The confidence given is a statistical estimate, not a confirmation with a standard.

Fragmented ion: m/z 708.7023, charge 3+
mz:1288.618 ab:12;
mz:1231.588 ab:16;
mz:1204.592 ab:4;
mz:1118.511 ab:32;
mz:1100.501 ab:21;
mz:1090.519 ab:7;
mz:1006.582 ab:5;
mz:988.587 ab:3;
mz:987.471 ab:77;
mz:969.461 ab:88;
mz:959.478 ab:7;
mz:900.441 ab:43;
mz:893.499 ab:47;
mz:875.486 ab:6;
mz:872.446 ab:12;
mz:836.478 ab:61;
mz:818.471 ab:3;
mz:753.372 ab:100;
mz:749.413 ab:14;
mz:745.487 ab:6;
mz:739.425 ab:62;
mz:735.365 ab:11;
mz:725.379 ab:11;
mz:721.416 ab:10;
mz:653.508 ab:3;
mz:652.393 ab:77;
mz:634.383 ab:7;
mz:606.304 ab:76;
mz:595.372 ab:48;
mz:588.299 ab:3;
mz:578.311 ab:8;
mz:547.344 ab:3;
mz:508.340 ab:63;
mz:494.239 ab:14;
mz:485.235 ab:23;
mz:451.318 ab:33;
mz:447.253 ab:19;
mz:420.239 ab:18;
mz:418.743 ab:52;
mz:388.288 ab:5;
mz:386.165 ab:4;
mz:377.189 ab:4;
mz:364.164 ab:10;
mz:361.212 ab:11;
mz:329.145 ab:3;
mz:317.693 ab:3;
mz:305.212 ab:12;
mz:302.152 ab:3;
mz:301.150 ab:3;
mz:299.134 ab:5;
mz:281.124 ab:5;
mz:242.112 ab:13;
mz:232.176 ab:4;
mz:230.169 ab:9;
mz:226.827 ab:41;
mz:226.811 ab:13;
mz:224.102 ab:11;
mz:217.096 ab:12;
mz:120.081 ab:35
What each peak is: 120.081 imm F, 224.102 int(GPS-H2O), 242.112 int(GPS), 299.134 int(GPSG), 302.152 int(MLG), 305.212 tag ion, 317.693 y4-H2O++, 329.145 int(PSGS), 361.212 y5-H2O++, 386.165 int(PSGSG), 418.743 y6++, 420.239 b1, 447.253 y7++, 451.318 y1, 508.340 y2, 578.311 a3, 588.299 b3-H2O, 595.372 y3, 606.304 b3, 634.383 y4-H2O, 652.393 y4, 721.416 y5-H2O, 725.379 a4, 735.365 b4-H2O, 739.425 y5, 753.372 b4, 818.471 y6-H2O, 836.478 y6, 872.446 a5, 875.486 y7-H2O, 893.499 y7, 900.441 b5, 959.478 a6, 969.461 b6-H2O, 987.471 b6, 1006.582 y8, 1090.519 a7, 1100.501 b7-H2O, 1118.511 b7, 1231.588 b8, 1288.618 b9
Matches:
  [TMTpro]-DGEFFSMLGPSGSGK[TMTpro] [0.99]
PTMs: a TMTpro tag on the N-terminus and a TMTpro tag on K15
Theoretical neutral mass: 2123.0854 Da
Share of listed intensity explained: 87%
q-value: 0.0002
Residues the ladder does not order: G2-E3

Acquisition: The peptides come from proteins digested with trypsin. The data come from Orbitrap Fusion Lumos.